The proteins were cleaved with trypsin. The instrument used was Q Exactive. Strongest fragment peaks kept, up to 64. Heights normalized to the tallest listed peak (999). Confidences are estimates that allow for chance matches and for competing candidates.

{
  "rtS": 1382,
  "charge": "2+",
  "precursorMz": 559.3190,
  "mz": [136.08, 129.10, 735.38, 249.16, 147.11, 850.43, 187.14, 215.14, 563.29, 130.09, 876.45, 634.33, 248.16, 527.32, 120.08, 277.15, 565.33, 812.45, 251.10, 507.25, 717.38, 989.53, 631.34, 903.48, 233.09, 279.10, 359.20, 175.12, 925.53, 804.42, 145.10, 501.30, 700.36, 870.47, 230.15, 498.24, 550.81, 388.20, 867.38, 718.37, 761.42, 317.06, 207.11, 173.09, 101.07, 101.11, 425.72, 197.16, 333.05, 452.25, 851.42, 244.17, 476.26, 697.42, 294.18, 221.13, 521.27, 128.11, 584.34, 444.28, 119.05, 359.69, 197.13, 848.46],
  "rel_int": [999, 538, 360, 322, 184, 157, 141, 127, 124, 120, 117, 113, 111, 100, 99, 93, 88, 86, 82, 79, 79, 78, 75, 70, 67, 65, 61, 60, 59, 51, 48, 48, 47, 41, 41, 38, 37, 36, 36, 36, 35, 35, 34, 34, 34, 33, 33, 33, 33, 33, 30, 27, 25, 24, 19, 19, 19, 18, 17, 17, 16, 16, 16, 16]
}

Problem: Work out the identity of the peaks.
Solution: y(1) = 147.11, y(2) = 248.16, y(4) = 444.28, y(5) = 501.30, y(7) = 761.42, y(8) = 876.45, y(9) = 989.53, b(8) = 870.47, y(1)-H2O = 129.10, y(1)-NH3 = 130.09, y(2)-H2O = 230.15, y(6)-CH4SO = 584.34, y(7)-CH4SO = 697.42, y(8)-CH4SO = 812.45, y(9)-CH4SO = 925.53, a(1) = 101.11, parent-CH4SO++ = 527.32, parent-NH3++ = 550.81

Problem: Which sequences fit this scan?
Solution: KLDLM(ox)GPVTK, probability 99%

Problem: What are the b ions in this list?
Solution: b8.